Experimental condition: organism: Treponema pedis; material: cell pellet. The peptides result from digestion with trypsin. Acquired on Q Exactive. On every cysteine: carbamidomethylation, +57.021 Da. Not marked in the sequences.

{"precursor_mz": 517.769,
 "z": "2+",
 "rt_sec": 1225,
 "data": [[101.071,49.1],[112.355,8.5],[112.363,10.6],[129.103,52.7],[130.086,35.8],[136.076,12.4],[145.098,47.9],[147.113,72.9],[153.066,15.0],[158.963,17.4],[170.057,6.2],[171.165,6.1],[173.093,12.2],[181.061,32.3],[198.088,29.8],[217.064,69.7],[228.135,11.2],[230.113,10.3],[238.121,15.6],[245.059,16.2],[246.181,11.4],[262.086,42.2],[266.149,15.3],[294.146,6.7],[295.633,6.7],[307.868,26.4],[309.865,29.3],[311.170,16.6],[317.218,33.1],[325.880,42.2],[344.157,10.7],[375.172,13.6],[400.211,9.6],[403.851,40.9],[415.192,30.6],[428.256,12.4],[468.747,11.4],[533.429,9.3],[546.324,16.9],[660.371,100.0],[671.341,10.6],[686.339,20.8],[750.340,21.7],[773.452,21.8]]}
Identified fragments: 147.113 = y1 +K, 246.181 = y2 +V, 317.218 = y3 +A, 546.324 = y5 +TQ, 660.371 = y6 +N, 773.452 = y7 +I, 262.086 = b2 +M[+15.9949]N, 375.172 = b3 +I, 129.103 = y1-H2O, 130.086 = y1-NH3, 198.088 = b2-CH4SO, 245.059 = b2-NH3, 311.170 = b3-CH4SO, 344.157 = internal NTQ, 415.192 = internal NTQA, 101.071 = immonium Q
Match: M[+15.9949]NINTQAVK, 99%
Formula: C42H75N13O15S | Intensity explained: 51% | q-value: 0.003 | From protein: Ribosomal subunit interface protein (TPE_1978, S5ZPA6) | Residues: 14-22 | Precursor neutral mass: 1033.523 Da | Order taken from the database: M1-N2, T5-Q6